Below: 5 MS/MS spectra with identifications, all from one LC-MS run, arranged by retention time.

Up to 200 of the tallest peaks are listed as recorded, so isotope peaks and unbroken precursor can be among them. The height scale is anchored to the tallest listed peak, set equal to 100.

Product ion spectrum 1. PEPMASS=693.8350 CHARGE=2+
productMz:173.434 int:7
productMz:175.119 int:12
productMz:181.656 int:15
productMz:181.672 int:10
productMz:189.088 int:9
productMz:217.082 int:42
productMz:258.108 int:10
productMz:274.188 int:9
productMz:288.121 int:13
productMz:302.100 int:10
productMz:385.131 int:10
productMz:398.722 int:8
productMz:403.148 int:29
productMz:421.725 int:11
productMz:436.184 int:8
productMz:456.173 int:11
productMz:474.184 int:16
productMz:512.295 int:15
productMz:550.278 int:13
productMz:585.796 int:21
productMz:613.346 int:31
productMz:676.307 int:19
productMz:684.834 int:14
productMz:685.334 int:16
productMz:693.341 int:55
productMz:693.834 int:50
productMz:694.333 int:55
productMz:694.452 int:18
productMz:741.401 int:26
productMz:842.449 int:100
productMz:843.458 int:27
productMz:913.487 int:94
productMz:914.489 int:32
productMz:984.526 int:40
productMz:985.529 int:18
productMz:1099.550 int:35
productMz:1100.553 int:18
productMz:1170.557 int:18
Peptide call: TDADAATQTTHVR (high)
Labelled peaks: 175.119 is y1 +R | 274.188 is y2 +V | 512.295 is y4 +TH | 613.346 is y5 +T | 741.401 is y6 +Q | 842.449 is y7 +T | 421.725 is y7++ | 913.487 is y8 +A | 984.526 is y9 +A | 1099.550 is y10 +D | 550.278 is y10++ | 585.796 is y11++ +A | 217.082 is b2 +TD | 288.121 is b3 +A | 403.148 is b4 +D | 474.184 is b5 +A | 456.173 is b5-H2O | 189.088 is a2 | 684.834 is precursor-H2O++ | 693.834 is precursor++ | 258.108 is internal ADA | 302.100 is internal DAD | 685.334 is precursor-H2O++ iso1 | 694.333 is precursor++ iso1 | 843.458 is y7 iso1 | 914.489 is y8 iso1 | 985.529 is y9 iso1 | 1100.553 is y10 iso1

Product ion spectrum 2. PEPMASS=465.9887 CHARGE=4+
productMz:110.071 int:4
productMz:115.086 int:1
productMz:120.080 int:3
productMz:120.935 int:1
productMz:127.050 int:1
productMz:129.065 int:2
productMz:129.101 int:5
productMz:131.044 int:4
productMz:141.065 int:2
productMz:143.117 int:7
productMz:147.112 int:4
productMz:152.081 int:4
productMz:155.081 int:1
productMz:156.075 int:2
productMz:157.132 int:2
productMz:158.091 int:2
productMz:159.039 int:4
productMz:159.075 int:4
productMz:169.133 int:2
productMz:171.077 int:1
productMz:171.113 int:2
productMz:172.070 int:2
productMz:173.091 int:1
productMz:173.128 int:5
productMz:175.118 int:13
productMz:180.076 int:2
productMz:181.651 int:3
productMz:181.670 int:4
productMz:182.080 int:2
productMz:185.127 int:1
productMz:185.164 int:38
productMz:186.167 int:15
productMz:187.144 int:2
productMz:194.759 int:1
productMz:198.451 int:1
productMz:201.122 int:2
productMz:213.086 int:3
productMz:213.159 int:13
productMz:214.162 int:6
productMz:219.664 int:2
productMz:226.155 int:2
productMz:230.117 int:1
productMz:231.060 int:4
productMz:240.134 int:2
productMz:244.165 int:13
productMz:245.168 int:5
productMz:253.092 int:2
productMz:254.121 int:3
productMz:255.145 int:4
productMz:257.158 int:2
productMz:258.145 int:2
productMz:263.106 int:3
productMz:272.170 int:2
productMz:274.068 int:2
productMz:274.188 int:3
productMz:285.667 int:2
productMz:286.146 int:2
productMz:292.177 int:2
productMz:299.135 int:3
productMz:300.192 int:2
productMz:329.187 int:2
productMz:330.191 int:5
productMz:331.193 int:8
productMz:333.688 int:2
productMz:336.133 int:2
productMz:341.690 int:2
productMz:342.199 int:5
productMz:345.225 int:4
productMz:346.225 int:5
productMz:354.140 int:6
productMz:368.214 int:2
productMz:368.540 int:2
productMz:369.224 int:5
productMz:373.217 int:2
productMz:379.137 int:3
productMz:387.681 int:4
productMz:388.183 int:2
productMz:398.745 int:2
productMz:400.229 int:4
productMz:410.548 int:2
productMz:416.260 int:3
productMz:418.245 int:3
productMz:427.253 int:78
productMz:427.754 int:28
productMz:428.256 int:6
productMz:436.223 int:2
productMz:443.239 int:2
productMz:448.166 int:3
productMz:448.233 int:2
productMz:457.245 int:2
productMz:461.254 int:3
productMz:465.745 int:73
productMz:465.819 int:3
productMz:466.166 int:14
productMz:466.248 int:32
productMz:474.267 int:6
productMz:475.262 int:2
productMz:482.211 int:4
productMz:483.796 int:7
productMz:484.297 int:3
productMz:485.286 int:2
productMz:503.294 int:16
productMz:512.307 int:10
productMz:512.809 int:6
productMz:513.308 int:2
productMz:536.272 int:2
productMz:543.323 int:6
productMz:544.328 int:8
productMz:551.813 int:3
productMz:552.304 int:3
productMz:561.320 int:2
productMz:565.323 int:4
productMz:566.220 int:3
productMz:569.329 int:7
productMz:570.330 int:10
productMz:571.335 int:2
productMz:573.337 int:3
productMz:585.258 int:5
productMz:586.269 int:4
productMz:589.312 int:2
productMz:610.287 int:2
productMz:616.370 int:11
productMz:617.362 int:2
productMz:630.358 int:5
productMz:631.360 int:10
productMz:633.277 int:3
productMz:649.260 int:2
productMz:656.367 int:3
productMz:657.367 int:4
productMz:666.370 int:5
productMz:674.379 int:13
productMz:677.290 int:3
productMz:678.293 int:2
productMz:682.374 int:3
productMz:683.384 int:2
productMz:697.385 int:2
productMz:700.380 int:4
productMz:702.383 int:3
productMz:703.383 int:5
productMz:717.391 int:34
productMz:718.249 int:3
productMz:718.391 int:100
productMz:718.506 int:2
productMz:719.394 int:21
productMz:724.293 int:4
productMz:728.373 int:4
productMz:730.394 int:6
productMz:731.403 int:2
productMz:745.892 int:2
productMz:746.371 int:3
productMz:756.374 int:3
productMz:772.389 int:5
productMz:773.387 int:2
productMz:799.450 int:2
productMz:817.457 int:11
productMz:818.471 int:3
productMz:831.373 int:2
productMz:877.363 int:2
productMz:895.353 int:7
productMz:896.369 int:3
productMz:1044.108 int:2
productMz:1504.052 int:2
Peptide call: TDHPDTGNGIGLTGRPPR (high)
Labelled peaks: 175.118 is y1 +R | 272.170 is y2 +P | 369.224 is y3 +P | 342.199 is y6++ +TGR | 398.745 is y7++ +L | 427.253 is y8++ +G | 483.796 is y9++ +I | 512.307 is y10++ +G | 569.329 is y11++ +N | 354.140 is b3 +TDH | 566.220 is b5 +PD | 724.293 is b7 +TG | 895.353 is b9 +NG | 158.091 is y1-NH3 | 255.145 is y2-NH3 | 565.323 is y5-NH3 | 666.370 is y6-NH3 | 333.688 is y6-NH3++ | 418.245 is y8-H2O++ | 503.294 is y10-H2O++ | 745.892 is y15-NH3++ | 336.133 is b3-H2O | 649.260 is b6-H2O | 110.071 is imm(H) | 427.754 is y8++ iso1 | 428.256 is y8++ iso2 | 484.297 is y9++ iso1 | 512.809 is y10++ iso1 | 513.308 is y10++ iso2

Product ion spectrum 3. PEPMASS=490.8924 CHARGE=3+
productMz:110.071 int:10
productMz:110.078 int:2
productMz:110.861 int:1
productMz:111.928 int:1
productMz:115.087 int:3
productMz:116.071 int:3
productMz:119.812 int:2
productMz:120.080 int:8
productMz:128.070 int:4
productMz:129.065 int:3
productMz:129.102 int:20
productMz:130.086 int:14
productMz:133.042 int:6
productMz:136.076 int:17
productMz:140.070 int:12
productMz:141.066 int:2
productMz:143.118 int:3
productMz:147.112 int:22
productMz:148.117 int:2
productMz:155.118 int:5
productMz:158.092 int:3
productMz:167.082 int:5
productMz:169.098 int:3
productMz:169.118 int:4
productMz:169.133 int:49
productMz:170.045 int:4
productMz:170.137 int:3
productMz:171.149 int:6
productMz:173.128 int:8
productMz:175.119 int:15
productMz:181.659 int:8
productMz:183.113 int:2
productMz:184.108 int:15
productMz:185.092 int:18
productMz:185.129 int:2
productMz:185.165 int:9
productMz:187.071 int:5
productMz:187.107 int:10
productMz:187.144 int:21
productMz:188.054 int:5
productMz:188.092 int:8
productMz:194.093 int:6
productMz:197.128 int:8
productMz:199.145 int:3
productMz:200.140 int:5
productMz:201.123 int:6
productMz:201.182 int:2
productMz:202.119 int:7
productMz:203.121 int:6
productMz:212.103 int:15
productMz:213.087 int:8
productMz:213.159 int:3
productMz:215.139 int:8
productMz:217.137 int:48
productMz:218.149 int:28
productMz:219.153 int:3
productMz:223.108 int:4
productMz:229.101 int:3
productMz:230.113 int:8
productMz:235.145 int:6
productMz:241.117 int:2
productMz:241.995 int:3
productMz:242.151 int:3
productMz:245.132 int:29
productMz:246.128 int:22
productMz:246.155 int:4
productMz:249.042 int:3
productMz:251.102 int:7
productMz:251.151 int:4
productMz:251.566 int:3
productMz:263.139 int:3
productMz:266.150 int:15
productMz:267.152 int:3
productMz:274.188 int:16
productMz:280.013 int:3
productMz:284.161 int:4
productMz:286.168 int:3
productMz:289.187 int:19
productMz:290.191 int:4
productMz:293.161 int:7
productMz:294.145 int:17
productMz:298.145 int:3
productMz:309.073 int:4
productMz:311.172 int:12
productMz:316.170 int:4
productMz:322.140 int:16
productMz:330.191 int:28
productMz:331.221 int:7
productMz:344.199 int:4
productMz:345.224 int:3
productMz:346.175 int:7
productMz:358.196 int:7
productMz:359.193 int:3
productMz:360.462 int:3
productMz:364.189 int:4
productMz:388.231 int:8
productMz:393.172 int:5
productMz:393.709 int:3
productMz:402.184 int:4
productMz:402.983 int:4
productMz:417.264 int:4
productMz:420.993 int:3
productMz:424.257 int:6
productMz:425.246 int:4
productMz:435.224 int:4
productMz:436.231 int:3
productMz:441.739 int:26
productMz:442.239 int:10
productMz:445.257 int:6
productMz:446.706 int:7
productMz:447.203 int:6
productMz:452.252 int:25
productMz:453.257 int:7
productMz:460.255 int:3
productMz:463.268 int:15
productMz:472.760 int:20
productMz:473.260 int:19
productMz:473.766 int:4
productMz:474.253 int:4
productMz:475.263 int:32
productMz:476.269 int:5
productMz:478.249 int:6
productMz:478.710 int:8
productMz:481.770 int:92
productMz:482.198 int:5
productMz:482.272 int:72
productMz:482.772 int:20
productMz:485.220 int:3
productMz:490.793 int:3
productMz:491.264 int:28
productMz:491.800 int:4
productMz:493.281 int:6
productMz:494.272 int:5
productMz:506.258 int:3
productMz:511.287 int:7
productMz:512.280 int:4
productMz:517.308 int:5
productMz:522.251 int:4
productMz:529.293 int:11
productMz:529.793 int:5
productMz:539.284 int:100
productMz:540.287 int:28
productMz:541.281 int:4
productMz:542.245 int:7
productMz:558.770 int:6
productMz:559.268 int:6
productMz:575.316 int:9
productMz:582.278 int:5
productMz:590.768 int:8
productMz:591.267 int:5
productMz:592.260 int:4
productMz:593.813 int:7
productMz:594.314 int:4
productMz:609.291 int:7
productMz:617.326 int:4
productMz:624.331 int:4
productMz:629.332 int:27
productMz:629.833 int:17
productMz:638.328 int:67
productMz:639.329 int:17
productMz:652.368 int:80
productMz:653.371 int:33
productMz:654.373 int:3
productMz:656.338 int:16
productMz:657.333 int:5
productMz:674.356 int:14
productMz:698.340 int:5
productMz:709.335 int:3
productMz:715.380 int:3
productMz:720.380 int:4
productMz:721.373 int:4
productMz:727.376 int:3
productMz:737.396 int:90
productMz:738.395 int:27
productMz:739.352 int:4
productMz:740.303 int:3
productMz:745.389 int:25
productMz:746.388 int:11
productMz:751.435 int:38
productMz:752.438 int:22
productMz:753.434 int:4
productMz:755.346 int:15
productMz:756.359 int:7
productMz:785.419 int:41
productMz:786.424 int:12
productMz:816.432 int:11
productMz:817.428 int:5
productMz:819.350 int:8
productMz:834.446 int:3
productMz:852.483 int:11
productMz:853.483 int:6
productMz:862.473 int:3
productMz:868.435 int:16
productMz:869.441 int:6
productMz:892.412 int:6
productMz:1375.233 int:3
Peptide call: C[Carbamidomethyl]LQLHGGYGYM[Oxidation]R (fairly high)
Labelled peaks: 175.119 is y1 +R | 485.220 is y3 +YM[Oxidation] | 542.245 is y4 +G | 819.350 is y7 +GGY | 478.710 is y8++ +H | 402.184 is b3 +C[Carbamidomethyl]LQ | 709.335 is b6 +LHG | 158.092 is y1-NH3 | 755.346 is y7-CH4SO | 892.412 is y8-CH4SO | 446.706 is y8-CH4SO++ | 590.768 is y10-NH3++ | 346.175 is b6-H2O++ | 133.042 is a1 | 246.128 is a2 | 110.071 is imm(H) | 136.076 is imm(Y) | 447.203 is y8-CH4SO++ iso1 | 591.267 is y10-NH3++ iso1
Probably mixed in: QTVLSYAAK (2+), giving 147.112 is y1 | 218.149 is y2 | 230.113 is b2 | 289.187 is y3 | 452.252 is y4 | 539.284 is y5 | 652.368 is y6 | 751.435 is y7 | 852.483 is y8

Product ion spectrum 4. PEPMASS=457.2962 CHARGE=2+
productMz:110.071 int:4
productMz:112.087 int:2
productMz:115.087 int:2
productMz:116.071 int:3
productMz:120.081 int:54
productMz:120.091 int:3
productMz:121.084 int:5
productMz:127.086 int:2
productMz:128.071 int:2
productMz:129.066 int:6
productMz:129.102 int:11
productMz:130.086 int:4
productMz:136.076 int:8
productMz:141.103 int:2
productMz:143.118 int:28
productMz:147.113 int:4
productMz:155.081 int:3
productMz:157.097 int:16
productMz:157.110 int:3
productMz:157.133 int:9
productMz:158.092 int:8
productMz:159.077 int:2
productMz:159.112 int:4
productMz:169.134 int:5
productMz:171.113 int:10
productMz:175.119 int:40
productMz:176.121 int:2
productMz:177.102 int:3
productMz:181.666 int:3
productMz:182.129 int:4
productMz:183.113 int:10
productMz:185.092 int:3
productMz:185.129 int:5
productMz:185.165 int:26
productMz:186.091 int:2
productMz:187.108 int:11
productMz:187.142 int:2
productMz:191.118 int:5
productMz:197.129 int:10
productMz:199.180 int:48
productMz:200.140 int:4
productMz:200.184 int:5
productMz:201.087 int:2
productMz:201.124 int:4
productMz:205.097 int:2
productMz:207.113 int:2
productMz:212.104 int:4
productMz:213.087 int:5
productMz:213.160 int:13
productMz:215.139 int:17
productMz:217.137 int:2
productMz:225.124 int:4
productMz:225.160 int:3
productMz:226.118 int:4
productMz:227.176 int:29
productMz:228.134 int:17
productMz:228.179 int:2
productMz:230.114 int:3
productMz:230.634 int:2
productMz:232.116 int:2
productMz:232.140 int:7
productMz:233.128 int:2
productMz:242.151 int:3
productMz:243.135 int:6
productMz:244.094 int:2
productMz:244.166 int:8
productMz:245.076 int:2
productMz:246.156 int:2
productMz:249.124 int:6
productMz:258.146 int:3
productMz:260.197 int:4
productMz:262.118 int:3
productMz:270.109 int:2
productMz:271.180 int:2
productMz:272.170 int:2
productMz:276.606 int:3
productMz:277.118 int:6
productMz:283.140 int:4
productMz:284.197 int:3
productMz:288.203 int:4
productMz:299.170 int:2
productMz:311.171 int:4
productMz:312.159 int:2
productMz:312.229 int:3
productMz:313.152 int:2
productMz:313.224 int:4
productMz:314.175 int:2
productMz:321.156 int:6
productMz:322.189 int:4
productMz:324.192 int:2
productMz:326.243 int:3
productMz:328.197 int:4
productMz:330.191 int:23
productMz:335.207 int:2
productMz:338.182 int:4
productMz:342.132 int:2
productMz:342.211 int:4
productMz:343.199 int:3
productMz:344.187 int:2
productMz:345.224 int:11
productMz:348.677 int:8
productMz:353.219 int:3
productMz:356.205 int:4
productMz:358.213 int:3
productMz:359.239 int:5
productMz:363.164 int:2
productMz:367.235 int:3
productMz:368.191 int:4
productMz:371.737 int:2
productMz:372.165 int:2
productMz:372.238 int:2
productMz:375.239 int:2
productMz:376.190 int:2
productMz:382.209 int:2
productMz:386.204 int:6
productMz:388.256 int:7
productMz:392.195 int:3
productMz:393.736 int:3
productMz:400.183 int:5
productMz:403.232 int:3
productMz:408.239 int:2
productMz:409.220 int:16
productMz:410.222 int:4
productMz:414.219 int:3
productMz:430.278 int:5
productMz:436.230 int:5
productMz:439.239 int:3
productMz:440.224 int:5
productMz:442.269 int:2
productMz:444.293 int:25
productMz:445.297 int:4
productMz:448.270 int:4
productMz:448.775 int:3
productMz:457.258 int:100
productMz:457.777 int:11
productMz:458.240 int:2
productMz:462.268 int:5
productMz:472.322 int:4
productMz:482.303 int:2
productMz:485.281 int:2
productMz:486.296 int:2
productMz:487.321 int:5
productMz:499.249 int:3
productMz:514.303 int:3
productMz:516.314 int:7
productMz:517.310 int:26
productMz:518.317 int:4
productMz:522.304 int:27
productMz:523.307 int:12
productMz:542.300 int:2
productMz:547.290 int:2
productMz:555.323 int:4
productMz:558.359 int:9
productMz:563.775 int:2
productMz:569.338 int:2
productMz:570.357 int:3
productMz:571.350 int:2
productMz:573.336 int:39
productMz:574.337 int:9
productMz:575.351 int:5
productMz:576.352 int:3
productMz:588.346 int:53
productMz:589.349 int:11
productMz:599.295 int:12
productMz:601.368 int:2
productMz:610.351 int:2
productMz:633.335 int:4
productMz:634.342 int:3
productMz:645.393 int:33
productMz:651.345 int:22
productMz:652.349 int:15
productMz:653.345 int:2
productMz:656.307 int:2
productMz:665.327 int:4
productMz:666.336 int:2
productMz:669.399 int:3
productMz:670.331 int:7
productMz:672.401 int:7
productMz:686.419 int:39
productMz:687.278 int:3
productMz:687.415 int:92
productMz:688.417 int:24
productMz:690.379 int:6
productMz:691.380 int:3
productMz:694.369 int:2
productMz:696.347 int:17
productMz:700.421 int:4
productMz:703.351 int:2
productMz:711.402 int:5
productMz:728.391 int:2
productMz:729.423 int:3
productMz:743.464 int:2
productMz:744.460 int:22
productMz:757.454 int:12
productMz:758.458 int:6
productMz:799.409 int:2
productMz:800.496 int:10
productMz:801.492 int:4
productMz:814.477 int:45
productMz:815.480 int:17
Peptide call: LLVASALAR (high)
Labelled peaks: 175.119 is y1 +R | 246.156 is y2 +A | 359.239 is y3 +L | 430.278 is y4 +A | 517.310 is y5 +S | 588.346 is y6 +A | 687.415 is y7 +V | 800.496 is y8 +L | 227.176 is b2 +LL | 326.243 is b3 +V | 157.110 is y1-H2O | 158.092 is y1-NH3 | 342.211 is y3-NH3 | 669.399 is y7-H2O | 335.207 is y7-H2O++ | 199.180 is a2 | 212.104 is internal ASA-H2O | 230.114 is internal ASA | 258.146 is internal VAS | 284.197 is internal LVA | 343.199 is internal ASAL | 112.087 is imm(R-NH3) | 176.121 is y1 iso1 | 200.184 is a2 iso1 | 228.179 is b2 iso1 | 518.317 is y5 iso1 | 589.349 is y6 iso1 | 688.417 is y7 iso1 | 801.492 is y8 iso1
Probably mixed in: GIVSAVGAIK (2+), giving 147.113 is y1 | 171.113 is b2 | 260.197 is y2 | 388.256 is y4 | 487.321 is y5 | 558.359 is y6 | 645.393 is y7 | 744.460 is y8

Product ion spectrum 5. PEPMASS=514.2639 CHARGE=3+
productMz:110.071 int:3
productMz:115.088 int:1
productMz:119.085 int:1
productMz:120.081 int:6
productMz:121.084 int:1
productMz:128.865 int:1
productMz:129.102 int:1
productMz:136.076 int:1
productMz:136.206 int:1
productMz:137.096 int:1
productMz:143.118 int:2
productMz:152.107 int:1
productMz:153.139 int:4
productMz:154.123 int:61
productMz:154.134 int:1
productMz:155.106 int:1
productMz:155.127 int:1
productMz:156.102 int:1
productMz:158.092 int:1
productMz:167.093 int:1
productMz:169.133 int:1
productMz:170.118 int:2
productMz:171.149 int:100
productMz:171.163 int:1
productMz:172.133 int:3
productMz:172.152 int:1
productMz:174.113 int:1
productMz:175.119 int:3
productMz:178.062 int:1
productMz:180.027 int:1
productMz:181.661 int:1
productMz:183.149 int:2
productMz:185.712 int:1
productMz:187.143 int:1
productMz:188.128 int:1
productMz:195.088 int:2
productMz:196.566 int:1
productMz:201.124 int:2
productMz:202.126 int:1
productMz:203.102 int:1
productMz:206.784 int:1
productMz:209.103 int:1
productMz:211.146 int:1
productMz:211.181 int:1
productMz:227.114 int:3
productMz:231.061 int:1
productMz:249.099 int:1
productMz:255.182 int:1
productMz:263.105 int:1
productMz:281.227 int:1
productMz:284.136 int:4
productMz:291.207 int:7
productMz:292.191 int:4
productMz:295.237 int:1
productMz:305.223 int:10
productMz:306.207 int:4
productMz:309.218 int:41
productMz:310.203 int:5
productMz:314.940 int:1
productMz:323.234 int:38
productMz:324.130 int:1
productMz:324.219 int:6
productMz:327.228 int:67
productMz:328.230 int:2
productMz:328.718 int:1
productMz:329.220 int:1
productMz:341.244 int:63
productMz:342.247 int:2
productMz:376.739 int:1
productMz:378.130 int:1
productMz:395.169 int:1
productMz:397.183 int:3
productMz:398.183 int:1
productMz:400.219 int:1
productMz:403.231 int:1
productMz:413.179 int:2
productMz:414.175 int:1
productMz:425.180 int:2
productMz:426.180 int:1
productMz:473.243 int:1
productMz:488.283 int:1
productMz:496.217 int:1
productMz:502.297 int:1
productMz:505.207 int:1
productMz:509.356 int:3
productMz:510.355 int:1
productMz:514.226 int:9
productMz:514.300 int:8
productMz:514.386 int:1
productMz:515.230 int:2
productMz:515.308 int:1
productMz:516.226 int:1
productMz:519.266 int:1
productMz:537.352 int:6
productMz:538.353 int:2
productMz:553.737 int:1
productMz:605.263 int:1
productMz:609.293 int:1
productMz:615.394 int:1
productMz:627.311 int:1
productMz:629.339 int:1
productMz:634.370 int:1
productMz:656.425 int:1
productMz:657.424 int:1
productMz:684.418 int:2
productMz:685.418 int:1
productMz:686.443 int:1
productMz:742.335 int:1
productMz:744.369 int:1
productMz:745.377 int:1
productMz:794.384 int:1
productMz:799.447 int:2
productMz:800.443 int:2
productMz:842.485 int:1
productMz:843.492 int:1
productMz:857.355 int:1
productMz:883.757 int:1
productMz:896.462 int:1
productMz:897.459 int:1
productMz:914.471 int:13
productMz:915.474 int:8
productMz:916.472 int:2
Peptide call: GIRPLFDDITEGHA (fairly high)
Labelled peaks: 227.114 is y2 +HA | 284.136 is y3 +G | 413.179 is y4 +E | 627.311 is y6 +IT | 742.335 is y7 +D | 537.352 is b5 | 684.418 is b6 +F | 799.447 is b7 +D | 914.471 is b8 +D | 209.103 is y2-H2O | 395.169 is y4-H2O | 496.217 is y5-H2O | 155.106 is b3-H2O++ | 896.462 is b8-H2O | 143.118 is a2 | 509.356 is a5 | 656.425 is a6 | 110.071 is imm(H) | 120.081 is imm(F) | 121.084 is imm(F) iso1 | 510.355 is a5 iso1 | 538.353 is b5 iso1 | 657.424 is a6 iso1 | 685.418 is b6 iso1 | 800.443 is b7 iso1 | 897.459 is b8-H2O iso1 | 915.474 is b8 iso1 | 916.472 is b8 iso2

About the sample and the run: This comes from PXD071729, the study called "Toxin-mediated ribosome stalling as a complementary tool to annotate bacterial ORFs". This sample is of Mycobacterium tuberculosis H37Rv origin. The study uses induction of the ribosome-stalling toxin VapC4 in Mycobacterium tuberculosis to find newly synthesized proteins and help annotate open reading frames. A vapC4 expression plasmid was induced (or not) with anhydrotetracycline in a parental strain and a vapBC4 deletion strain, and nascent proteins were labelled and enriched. Proteins were proteolysed with trypsin. Acquisition instrument: Orbitrap Eclipse.